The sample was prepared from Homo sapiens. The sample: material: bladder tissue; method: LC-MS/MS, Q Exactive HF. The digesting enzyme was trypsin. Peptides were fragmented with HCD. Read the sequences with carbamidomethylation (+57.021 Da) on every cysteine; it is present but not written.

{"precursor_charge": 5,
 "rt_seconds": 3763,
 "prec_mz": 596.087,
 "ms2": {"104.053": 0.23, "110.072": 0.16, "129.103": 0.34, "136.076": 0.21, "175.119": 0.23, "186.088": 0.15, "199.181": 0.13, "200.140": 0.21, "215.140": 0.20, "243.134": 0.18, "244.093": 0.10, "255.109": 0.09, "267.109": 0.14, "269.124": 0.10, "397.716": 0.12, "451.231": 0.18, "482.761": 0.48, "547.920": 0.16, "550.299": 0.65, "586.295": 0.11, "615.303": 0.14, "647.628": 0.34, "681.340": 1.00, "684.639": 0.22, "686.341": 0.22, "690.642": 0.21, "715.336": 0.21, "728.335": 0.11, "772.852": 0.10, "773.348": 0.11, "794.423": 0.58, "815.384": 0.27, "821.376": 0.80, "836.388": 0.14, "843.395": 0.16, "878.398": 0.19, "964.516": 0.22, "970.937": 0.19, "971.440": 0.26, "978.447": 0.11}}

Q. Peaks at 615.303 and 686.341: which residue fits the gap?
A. The match is alanine (A): gap 71.038, residue mass 71.037.

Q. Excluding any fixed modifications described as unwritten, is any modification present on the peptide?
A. None to report.

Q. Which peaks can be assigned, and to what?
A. 104.053: Imm-M | 110.072: Imm-H | 136.076: Imm-Y | 175.119: y1+ | 186.088: internal AN | 200.140: internal AK | 215.140: internal EI-CO | 243.134: internal EI | 244.093: internal EGG | 267.109: b2+ | 397.716: b7++ | 451.231: b4+ | 547.920: y14+++ | 550.299: b5+ | 615.303: y5+ | 647.628: y18+++ | 681.340: b6+ | 686.341: y6+ | 690.642: y19+++ | 715.336: y12++ | 728.335: y20+++ | 772.852: y13++ | 773.348: y13++ isotope | 794.423: b7+ | 815.384: y7+ | 821.376: y14++ | 878.398: y15++ | 970.937: y18++ | 971.440: y18++ isotope | 978.447: y8+

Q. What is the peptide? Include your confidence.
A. {"HEIAVMLLEGGANPDAKDHYEATAMHR": 0.99}

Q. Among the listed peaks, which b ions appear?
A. b2, b4, b5, b6 and b7.